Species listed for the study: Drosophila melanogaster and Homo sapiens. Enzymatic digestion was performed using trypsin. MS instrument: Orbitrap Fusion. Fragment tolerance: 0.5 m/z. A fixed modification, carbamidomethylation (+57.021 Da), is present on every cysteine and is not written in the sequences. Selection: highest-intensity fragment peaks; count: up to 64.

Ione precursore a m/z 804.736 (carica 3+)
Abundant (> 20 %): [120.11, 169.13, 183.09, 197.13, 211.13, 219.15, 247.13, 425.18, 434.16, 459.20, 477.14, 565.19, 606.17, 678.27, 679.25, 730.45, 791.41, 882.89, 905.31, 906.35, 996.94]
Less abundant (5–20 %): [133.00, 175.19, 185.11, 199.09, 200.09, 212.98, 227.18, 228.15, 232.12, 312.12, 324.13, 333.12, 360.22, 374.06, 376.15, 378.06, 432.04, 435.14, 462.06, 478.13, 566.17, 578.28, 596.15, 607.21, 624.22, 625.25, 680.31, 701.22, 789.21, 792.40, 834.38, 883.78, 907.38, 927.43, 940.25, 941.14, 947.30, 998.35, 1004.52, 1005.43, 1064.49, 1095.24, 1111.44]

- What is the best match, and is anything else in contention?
  FVETFPILADDCVNILMTTGR, confident

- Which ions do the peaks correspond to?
  120.11  imm F
175.19  y1
219.15  a2
232.12  y2
247.13  b2
333.12  y3
376.15  b3
434.16  y4
435.14  y4 13C
459.20  b4-H2O
477.14  b4
478.13  b4 13C
565.19  y5
566.17  y5 13C
606.17  b5-H2O
607.21  b5-H2O 13C
624.22  b5
625.25  b11^2
678.27  y6
679.25  y6 13C
791.41  y7
792.40  y7 13C
834.38  b7
905.31  y8
906.35  y8 13C
1004.52  y9
1005.43  y9 13C